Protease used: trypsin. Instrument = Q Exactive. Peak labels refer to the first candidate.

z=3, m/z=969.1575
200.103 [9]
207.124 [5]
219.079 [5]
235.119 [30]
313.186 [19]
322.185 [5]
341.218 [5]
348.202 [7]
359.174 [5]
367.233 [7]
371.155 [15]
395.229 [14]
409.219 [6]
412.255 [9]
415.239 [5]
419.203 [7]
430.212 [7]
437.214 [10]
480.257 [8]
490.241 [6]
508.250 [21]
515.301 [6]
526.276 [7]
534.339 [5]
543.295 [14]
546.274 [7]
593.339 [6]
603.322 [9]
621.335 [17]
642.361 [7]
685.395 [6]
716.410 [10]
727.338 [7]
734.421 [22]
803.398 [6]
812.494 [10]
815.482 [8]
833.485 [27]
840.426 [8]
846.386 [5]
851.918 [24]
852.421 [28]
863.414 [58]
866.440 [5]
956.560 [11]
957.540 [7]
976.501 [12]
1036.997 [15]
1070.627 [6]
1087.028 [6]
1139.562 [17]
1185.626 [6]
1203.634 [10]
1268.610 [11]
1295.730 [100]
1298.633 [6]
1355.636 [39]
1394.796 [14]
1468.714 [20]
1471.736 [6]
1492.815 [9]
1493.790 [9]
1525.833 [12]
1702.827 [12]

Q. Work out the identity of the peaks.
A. y(4) at 546.274, y(7) +PGY at 863.414, y(8) +L at 976.501, y(9) +Y at 1139.562, y(10) +E at 1268.610, y(11) +S at 1355.636, y(12) +L at 1468.714, y(13) 2+ +H at 803.398, y(14) +P at 1702.827, y(14) 2+ at 851.918, y(18) 2+ at 1036.997, b(4) at 437.214, b(5) +A at 508.250, b(6) +L at 621.335, b(7) +L at 734.421, b(8) +V at 833.485, b(12) at 1203.634, y(7)-NH3 at 846.386, b(4)-H2O at 419.203, b(5)-H2O at 490.241, b(6)-H2O at 603.322, b(7)-H2O at 716.410, b(8)-H2O at 815.482, b(12)-H2O at 1185.626, a(4) at 409.219, a(5) at 480.257, a(6) at 593.339, int. PH-CO at 207.124, int. PH at 235.119, int. IHA at 322.185, int. PHL at 348.202, int. PSAD at 371.155, int. PHLSEY at 727.338, y(14) 2+ iso1 at 852.421

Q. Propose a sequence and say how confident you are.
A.
1. EGIHALLVPSADPHLSEYLPGYWQGR 99%
Probably mixed in: QALVMVPEIGLTPQTIAR (2+), giving b(2) at 200.103, b(3) at 313.186, b(4) at 412.255, b(5) at 543.295, b(6) at 642.361, y(6) at 685.395, y(12) at 1295.730, y(13) at 1394.796, y(14) at 1525.833